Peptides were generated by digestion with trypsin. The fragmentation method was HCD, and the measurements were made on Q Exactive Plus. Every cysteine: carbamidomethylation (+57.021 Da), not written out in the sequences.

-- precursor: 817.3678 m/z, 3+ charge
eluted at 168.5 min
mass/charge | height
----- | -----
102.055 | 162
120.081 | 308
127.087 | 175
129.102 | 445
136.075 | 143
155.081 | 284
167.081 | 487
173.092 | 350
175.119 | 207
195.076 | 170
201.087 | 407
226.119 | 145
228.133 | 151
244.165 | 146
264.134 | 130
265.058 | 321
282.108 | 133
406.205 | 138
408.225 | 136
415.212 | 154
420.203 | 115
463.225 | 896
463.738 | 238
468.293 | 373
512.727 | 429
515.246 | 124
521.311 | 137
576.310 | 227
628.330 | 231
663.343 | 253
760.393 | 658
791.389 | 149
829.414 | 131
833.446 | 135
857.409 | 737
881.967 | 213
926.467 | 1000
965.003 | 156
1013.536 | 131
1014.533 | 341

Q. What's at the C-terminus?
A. R = arginine.

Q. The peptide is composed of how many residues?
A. 23 residues.

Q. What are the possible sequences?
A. AEADKIYSFTDNAPS(ph)PSIGGSSR
Assignment confidence: very high
Other candidates: none close

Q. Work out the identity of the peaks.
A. 102.055 immonium E, 120.081 immonium F, 136.075 immonium Y, 173.092 a2, 175.119 y1, 201.087 b2, 228.133 internal IGG, 265.058 internal PS(ph), 406.205 y4, 415.212 y9-H3PO4²⁺, 463.225 y5, 463.738 y10-H3PO4²⁺, 512.727 y10²⁺, 515.246 b5, 576.310 y6, 628.330 b6, 663.343 y7, 760.393 y8, 791.389 b7, 829.414 y9-H3PO4, 926.467 y10-H3PO4

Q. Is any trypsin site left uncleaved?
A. The enzyme failed to cut after K5, giving a count of 1.